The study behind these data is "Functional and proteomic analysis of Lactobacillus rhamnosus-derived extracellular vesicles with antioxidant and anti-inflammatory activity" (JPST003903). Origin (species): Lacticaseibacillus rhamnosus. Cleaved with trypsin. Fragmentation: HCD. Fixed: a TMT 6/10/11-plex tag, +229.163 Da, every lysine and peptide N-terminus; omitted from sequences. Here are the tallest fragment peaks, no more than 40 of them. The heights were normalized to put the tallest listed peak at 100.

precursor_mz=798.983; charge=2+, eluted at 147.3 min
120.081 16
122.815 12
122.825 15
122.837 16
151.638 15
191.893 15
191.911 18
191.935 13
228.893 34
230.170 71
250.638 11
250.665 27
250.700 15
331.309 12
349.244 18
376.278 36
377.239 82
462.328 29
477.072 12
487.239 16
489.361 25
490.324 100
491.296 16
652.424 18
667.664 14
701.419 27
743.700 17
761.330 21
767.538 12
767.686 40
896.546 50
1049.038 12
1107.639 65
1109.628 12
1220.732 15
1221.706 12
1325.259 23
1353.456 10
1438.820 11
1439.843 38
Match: FLPNPFYIK
How sure: near certain
Molecular formula: C75[13C]8H123N13[15N]2O16
Theoretical neutral mass: 1595.9481 Da
Share of listed intensity explained: 54%
Protein: RNase adapter RapZ (rapZ, A0A0E3CPY8)
Location: 192-200
Taxon: Lacticaseibacillus rhamnosus
Observed mass: 1595.951 Da
Peak assignments:
376.278  y(1)
489.361  y(2)
652.424  y(3)
896.546  y(5)
1107.639  y(7)
1220.732  y(8)
377.239  b(1)
490.324  b(2)
701.419  b(4)
349.244  a(1)
462.328  a(2)
120.081  imm. F
230.170  tag ion